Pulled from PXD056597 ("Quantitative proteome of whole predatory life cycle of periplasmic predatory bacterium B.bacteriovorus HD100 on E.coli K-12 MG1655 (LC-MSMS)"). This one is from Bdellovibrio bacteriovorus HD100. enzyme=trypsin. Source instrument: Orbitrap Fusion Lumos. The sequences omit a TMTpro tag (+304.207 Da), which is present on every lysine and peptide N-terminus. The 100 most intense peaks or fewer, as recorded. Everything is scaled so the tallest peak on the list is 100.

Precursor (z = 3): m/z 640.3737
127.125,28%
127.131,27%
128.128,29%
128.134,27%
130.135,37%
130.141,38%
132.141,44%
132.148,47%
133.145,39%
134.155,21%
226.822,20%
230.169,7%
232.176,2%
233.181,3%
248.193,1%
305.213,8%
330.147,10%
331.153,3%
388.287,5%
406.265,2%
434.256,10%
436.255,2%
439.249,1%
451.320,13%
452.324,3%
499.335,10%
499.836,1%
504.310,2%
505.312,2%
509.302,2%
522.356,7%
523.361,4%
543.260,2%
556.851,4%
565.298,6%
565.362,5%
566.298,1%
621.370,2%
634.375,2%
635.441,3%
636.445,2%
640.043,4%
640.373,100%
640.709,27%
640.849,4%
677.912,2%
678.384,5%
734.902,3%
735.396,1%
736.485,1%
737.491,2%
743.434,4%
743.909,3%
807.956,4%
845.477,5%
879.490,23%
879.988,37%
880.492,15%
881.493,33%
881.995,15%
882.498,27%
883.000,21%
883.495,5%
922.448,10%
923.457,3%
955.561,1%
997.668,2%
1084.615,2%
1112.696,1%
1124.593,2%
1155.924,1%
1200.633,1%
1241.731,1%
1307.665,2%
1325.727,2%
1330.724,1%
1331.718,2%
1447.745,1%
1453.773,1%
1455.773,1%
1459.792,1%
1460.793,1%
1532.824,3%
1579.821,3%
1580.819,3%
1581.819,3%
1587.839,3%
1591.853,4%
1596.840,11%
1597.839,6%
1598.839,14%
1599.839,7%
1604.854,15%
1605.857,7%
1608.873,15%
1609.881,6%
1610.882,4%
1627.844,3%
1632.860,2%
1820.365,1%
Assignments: 640.373 = prec+++ | 132.148 = tag reporter | 132.141 = tag reporter | 133.145 = tag reporter | 130.141 = tag reporter | 130.135 = tag reporter | 128.128 = tag reporter | 127.125 = tag reporter | 640.709 = prec+++ isotope | 127.131 = tag reporter | 128.134 = tag reporter | 134.155 = tag reporter | 451.320 = y1 | 434.256 = b1 | 922.448 = b5 | 499.335 = y3++ | 305.213 = tag ion | 565.298 = b2 | 678.384 = b3 | 565.362 = y2 | 556.851 = y4++ | 743.434 = y7++ | 734.902 = b7++ | 452.324 = y1 isotope | 923.457 = b5 isotope | 997.668 = y3 | 406.265 = a1 | 621.370 = y5++ | 677.912 = y6++ | 634.375 = prec-H2O+++ | 1112.696 = y4 | 1241.731 = y5 | 566.298 = b2 isotope | 499.836 = y3++ isotope
Peptide candidates:
1) EMIEDKNK	high, 99%
Modified residues: only the fixed ones
Chemical formula: C65[13C]21H146N14[15N]6O25S
Mass error: -1.2 ppm
Bond coverage: 7 of 7
Protein: 3-deoxy-D-manno-octulosonic acid transferase (kdtA, Q6MKM1)
Position in protein: 34-41
Organism: Bdellovibrio bacteriovorus
Observed mass: 1918.099 Da